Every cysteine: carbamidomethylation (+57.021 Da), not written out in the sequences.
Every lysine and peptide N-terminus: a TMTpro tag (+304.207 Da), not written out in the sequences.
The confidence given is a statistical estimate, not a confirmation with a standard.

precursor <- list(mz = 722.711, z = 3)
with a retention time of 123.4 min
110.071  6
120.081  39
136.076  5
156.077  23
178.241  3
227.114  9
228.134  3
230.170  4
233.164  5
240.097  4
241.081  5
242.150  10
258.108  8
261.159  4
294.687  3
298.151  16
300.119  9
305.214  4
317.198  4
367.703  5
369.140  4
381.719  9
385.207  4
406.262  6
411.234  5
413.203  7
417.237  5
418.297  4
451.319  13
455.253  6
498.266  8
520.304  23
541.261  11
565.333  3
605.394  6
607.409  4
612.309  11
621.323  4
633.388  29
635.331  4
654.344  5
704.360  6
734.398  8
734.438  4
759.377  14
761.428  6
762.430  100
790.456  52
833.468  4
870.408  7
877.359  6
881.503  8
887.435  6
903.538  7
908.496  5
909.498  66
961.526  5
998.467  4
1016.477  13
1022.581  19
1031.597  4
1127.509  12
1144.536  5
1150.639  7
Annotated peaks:
156.077	y1
227.114	y2
298.151	y3
411.234	y4
498.266	y5
612.309	y6
759.377	y7
887.435	y8
1016.477	y9
1144.536	y10
406.262	b1
520.304	b2
633.388	b3
762.430	b4
909.498	b5
1022.581	b6
1150.639	b7
870.408	y8-NH3
998.467	y9-H2O
1127.509	y10-NH3
605.394	a3
734.438	a4
881.503	a5
228.134	internal-NL
233.164	internal-FL-CO
240.097	internal-QE-H2O
242.150	internal-LQ
258.108	internal-QE
261.159	internal-FL
110.071	imm H
120.081	imm F
305.214	tag ion
Sequence: TNLEFLQEQFNSIAAH
Chance of being right: 99%
Calculated monoisotopic mass: 2165.1078 Da
Matched intensity: 68%
Cleavages seen: 15 of 15
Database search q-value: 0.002
Protein match: Large proline-rich protein BAG6 (BAG6, P46379)
Protein positions: 837-852
Taxon: Homo sapiens
Termini: one end was not made by the enzyme
Residues whose order the peaks leave open: none

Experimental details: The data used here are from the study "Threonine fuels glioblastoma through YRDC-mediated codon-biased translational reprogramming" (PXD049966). Sample source (organism): Homo sapiens. The sample: strain: GSC456; material: glioblastoma stem cells; health: glioblastoma; fraction: 04. Digestion: trypsin. Fragmentation: HCD; instrument: Orbitrap Fusion Lumos.